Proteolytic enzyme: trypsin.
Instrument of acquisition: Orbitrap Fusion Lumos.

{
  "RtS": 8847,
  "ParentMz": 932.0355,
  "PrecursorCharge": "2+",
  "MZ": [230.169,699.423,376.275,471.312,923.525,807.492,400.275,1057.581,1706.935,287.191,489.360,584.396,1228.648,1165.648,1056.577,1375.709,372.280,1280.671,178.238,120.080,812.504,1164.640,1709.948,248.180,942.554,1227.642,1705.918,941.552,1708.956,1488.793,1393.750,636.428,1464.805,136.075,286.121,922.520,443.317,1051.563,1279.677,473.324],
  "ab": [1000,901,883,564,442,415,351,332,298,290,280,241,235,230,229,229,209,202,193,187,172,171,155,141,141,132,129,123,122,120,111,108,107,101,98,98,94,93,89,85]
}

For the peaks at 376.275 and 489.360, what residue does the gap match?
Peak-to-peak difference 113.085; matches leucine or isoleucine (L/I), residue mass 113.084.

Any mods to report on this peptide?
Yes (a TMT 6/10/11-plex tag on the N-terminus and a TMT 6/10/11-plex tag on K13).

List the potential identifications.
[TMT6plex]-GLALDLEDGNFIK[TMT6plex]
Confidence in the match: 0.99

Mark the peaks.
Imm-F at 120.080; tag ion at 230.169; b1 at 287.191; a2 at 372.280; y1 at 376.275; b2 at 400.275; a3 at 443.317; b3 at 471.312; y2 at 489.360; b4 at 584.396; y3 at 636.428; b5 at 699.423; y5 at 807.492; b6 at 812.504; y6 at 922.520; prec-NH3++ at 923.525; b7 at 941.552; b7 13C at 942.554; y7 at 1051.563; b8 at 1056.577; y8 at 1164.640; y8 13C at 1165.648; b10 at 1227.642; y9 at 1279.677